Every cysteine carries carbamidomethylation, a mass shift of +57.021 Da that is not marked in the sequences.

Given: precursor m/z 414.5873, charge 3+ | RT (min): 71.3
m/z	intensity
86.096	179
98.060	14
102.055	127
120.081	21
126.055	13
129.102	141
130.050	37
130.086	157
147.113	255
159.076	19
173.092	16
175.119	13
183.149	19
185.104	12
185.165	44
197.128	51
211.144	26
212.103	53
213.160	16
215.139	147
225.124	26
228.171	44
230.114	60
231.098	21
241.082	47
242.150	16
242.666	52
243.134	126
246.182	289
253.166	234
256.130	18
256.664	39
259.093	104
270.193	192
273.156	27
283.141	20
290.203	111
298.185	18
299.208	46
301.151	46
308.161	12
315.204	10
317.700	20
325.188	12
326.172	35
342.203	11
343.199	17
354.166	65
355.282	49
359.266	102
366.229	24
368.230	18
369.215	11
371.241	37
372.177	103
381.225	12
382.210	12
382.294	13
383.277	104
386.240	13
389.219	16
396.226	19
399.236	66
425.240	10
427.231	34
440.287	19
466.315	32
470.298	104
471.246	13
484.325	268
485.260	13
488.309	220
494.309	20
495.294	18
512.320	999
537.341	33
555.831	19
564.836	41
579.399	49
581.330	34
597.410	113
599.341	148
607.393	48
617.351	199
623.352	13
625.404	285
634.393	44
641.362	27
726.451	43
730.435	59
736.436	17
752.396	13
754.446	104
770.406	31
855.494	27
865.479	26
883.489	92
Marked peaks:
mz,ion
86.096,immonium L/I
102.055,immonium E
129.102,y1-H2O
130.086,y1-NH3
147.113,y1
185.165,int(IV-CO)
213.160,int(IV)
215.139,int(LE-CO)
225.124,int(LE-H2O)
228.171,y2-H2O
231.098,int(EE-CO)
241.082,int(EE-H2O)
243.134,int(LE)
246.182,y2
253.166,b2-NH3
256.664,b4++
259.093,int(EE)
270.193,b2
342.203,int(EIV)
354.166,int(ELE-H2O)
355.282,a3
359.266,y3
369.215,b6-NH3++
372.177,int(ELE)
381.225,int(RLE-H2O)
383.277,b3
399.236,int(RLE)
470.298,y4-H2O
471.246,int(EEIV)
484.325,a4
485.260,int(LELE)
488.309,y4
494.309,b4-H2O
495.294,b4-NH3
512.320,b4
555.831,y9-H2O++
564.836,y9++
597.410,a5
599.341,y5-H2O
607.393,b5-H2O
617.351,y5
625.404,b5
726.451,a6
730.435,y6
736.436,b6-H2O
754.446,b6
855.494,a7
865.479,b7-H2O
883.489,b7
Likeliest peptide: IRLELEEIVK
Conf.: confident, 99%
Modifications: none | Chemical formula: C56H100N14O17 | Calculated mass: 1240.7391 Da | Intensity explained: 81% | Bond coverage: 9 of 9 | Source protein: Inactive ATP-dependent zinc metalloprotease FTSHI 2 (KIW84_058165, A0A9D5APW6) | Organism: Pisum sativum | Precursor neutral mass: 1240.740 Da

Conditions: Taxon: Lathyrus oleraceus. Experimental condition: material: chloroplast membrane fraction; extract: sucrose gradient membrane fraction, in-gel tryptic digest. Proteins were cut into peptides with trypsin. The mass spectrometer used for acquisition was Orbitrap Eclipse.